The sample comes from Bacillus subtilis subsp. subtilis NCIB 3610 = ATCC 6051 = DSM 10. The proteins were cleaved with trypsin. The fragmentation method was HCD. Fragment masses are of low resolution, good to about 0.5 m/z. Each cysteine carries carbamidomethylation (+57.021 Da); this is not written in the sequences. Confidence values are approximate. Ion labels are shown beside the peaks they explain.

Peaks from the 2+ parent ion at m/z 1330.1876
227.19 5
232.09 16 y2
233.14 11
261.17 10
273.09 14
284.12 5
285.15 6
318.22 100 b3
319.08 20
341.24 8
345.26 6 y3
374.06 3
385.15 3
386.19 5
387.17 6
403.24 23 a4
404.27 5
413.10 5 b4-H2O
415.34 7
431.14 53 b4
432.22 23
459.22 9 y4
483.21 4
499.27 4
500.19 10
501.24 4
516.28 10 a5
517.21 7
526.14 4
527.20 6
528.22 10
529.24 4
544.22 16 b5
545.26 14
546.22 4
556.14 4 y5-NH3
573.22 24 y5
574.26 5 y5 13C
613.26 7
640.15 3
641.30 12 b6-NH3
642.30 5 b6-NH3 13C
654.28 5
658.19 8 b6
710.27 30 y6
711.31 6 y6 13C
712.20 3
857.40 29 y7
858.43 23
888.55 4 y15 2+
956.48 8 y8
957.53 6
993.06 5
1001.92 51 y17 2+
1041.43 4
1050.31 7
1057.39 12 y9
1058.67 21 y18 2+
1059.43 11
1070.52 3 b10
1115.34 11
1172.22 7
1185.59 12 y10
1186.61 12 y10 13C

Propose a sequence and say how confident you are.
GLFIINPEGELQYQTVFHNNIGR - 0.99

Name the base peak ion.
m/z 318.22 is assigned as b3, that is, the first 3 residues (GLF), charge 1+.

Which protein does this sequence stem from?
Putative peroxiredoxin YkuU (ykuU, O34564), residues 129 to 151.

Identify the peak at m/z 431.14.
Assignment for m/z 431.14: b4, i.e. the first 4 residues (GLFI), charge 1+.